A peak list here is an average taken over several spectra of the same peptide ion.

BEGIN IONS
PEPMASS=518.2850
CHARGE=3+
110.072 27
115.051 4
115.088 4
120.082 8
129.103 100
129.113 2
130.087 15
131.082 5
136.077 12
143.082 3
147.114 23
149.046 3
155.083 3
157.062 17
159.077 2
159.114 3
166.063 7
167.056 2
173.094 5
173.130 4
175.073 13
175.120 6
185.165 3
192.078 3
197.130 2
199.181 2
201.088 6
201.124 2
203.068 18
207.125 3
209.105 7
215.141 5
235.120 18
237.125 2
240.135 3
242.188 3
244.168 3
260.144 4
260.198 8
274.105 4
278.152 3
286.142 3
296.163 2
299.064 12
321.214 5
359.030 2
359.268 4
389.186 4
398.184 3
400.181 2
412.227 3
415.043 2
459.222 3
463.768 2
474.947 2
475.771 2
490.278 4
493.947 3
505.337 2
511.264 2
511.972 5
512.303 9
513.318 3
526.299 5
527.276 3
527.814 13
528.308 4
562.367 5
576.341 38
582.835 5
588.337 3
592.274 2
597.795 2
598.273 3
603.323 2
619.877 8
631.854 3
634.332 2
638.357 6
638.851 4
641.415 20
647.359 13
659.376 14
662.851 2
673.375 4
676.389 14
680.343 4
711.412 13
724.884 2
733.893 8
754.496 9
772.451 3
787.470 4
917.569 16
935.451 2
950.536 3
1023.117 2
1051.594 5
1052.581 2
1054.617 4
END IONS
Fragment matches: 147.114: y1 +K, 260.198: y2 +L, 359.268: y3 +V, 588.337: y5 +ND, 659.376: y6 +A, 787.470: y7 +K, 950.536: y8 +Y, 475.771: y8++, 1051.594: y9 +T, 526.299: y9++, 582.835: y10++ +L, 647.359: y11++ +E, 711.412: y12++ +K, 260.144: b2 +MK, 389.186: b3 +E, 603.323: b5 +LT, 597.795: b10++, 129.103: y1-H2O, 130.087: y1-NH3, 242.188: y2-H2O, 638.357: y11-H2O++, 638.851: y11-NH3++, 400.181: internal-ANDV, 136.077: Y immonium, 1052.581: y9 M+1
Leading candidate: MKELTYKANDVLK (secure, 99%)
Modifications: none | Formula: C69H117N17O21S | Calculated monoisotopic mass: 1551.8331 Da | Bond coverage: 11 of 12 | Taxon: Escherichia coli | Order not fixed by the main ion series: N9-D10

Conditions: The biological material was derived from Escherichia coli. Tandem mass spectra were obtained by HCD.